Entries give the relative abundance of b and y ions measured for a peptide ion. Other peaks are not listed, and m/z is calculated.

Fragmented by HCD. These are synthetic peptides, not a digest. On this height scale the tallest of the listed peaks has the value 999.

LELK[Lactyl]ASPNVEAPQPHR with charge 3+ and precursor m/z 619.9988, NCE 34
(175.119, 228) <y1+>;(205.119, 36) <y3++>;(243.134, 419) <b2+>;(312.178, 49) <y2+>;(317.675, 127) <y5++>;(353.193, 36) <y6++>;(356.218, 53) <b3+>;(357.705, 12) <b6++>;(409.231, 408) <y3+>;(463.253, 11) <b8++>;
(467.249, 13) <y8++>;(512.787, 17) <b9++>;(537.289, 59) <y4+>;(556.334, 72) <b4+>;(572.797, 109) <y10++>;(627.371, 55) <b5+>;(634.342, 999) <y5+>;(705.379, 481) <y6+>;(714.403, 89) <b6+>;(751.889, 21) <y13++>;
(834.422, 462) <y7+>;(925.499, 229) <b8+>;(933.490, 122) <y8+>;(1024.567, 29) <b9+>;(1047.533, 60) <y9+>;(1144.586, 186) <y10+>;(1231.618, 57) <y11+>;(1302.655, 93) <y12+>

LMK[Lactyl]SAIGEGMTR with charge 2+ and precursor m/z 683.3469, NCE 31
(175.119, 253) <y1+>;(245.132, 201) <b2+>;(276.167, 102) <y2+>;(445.248, 278) <b3+>;(461.227, 4) <y9++>;(464.229, 177) <y4+>;(532.280, 38) <b4+>;(561.285, 189) <y10++>;(593.271, 35) <y5+>;(603.317, 66) <b5+>;
(626.805, 25) <y11++>;(650.293, 879) <y6+>;(716.401, 26) <b6+>;(763.377, 455) <y7+>;(834.414, 411) <y8+>;(921.446, 999) <y9+>;(1121.562, 409) <y10+>;(1191.575, 9) <b11+>;(1252.602, 41) <y11+>

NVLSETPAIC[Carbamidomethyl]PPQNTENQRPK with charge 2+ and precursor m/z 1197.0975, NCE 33
(147.113, 117) <y1+>;(214.119, 603) <b2+>;(327.203, 410) <b3+>;(414.235, 85) <b4+>;(642.368, 139) <y5+>;(644.325, 125) <b6+>;(654.836, 222) <y11++>;(875.439, 135) <y15++>;(1211.613, 172) <y10+>;(1308.666, 999) <y11+>;
(1468.696, 524) <y12+>;(1581.780, 134) <y13+>;(1749.870, 452) <y15+>;(1751.827, 138) <b16+>;(1850.918, 117) <y16+>

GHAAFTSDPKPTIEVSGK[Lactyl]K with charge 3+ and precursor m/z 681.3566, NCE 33
(147.113, 111) <y1+>;(195.088, 528) <b2+>;(266.125, 371) <b3+>;(293.143, 8) <b6++>;(337.162, 240) <b4+>;(347.229, 96) <y2+>;(404.250, 145) <y3+>;(484.230, 150) <b5+>;(491.282, 183) <y4+>;(515.793, 181) <y9++>;
(579.840, 63) <y10++>;(585.278, 82) <b6+>;(590.351, 129) <y5+>;(628.366, 170) <y11++>;(672.310, 24) <b7+>;(719.393, 153) <y6+>;(779.920, 23) <y14++>;(787.337, 318) <b8+>;(832.477, 106) <y7+>;(853.454, 52) <y15++>;
(888.973, 62) <y16++>;(924.491, 119) <y17++>;(933.525, 98) <y8+>;(1030.578, 999) <y9+>;(1158.673, 26) <y10+>;(1255.726, 143) <y11+>